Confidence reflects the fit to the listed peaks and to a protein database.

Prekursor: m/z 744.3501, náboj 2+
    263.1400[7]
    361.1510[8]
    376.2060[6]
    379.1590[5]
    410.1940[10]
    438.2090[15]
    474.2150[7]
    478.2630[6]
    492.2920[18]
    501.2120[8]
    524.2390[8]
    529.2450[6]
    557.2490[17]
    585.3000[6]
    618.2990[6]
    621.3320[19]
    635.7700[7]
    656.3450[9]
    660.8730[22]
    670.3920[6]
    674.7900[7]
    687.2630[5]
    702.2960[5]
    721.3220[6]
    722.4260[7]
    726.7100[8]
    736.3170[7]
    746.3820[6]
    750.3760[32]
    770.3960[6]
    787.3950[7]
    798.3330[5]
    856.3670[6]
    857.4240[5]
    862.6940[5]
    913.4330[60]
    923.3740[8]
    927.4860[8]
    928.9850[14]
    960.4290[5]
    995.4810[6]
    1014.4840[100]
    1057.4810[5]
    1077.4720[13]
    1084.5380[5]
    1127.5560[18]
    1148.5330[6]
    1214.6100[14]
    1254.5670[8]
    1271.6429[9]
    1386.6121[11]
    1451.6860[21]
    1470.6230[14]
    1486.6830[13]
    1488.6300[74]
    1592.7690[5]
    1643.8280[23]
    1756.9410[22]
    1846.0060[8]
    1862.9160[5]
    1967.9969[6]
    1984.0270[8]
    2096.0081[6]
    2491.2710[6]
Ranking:
1) ESGSLTYEEFLGR, 99%
Mods: none
Elemental formula: C65H98N16O24
Theoretical neutral mass: 1486.6940 Da
Backbone bonds with an ion: 8 of 12
Neutral mass: 1486.686 Da
Order not shown by the fragments: E1-S2, F10-R13
Marked peaks: 474.22 is b5, 492.29 is y4, 557.25 is b6-H2O, 621.33 is y5, 750.38 is y6, 913.43 is y7, 1014.48 is y8, 1127.56 is y9, 1214.61 is y10, 1271.64 is y11

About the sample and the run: The sample was obtained from Homo sapiens. The sample: material: esophageal biopsy. Digestion was done with trypsin. Source instrument: timsTOF Pro 2.